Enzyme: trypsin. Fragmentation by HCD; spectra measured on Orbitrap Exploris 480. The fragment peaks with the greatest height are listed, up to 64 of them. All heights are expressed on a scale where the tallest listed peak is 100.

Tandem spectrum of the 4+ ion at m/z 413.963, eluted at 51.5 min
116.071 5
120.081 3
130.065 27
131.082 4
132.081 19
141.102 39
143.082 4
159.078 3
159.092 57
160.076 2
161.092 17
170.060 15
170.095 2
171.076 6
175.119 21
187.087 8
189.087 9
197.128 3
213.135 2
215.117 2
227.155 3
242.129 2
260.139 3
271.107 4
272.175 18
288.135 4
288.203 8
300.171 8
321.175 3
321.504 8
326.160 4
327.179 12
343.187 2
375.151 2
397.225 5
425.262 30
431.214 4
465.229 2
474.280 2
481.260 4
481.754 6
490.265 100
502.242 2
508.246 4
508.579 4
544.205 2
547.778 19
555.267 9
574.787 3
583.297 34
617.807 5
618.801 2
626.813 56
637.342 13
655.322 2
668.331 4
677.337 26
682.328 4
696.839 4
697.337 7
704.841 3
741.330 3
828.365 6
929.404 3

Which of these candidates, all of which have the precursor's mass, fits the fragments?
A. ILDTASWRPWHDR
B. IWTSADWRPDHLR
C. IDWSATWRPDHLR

Option B.

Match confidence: 0.99
Ion assignments:
175.119	y(1)
288.203	y(2)
425.262	y(3)
213.135	y(3)++
637.342	y(5)
397.225	y(6)++
490.265	y(7)++
327.179	y(7)+++
547.778	y(8)++
583.297	y(9)++
626.813	y(10)++
677.337	y(11)++
300.171	b(2)
481.260	y(7)-H2O++
481.754	y(7)-NH3++
574.787	y(9)-NH3++
617.807	y(10)-H2O++
668.331	y(11)-H2O++
272.175	a(2)
131.082	SA-CO internal
159.078	SA internal
161.092	TS-CO internal
171.076	TS-H2O internal
189.087	TS internal
260.139	WT-CO internal
288.135	WT internal
343.187	WR internal
375.151	TSAD internal
555.267	DWRP internal
159.092	W immonium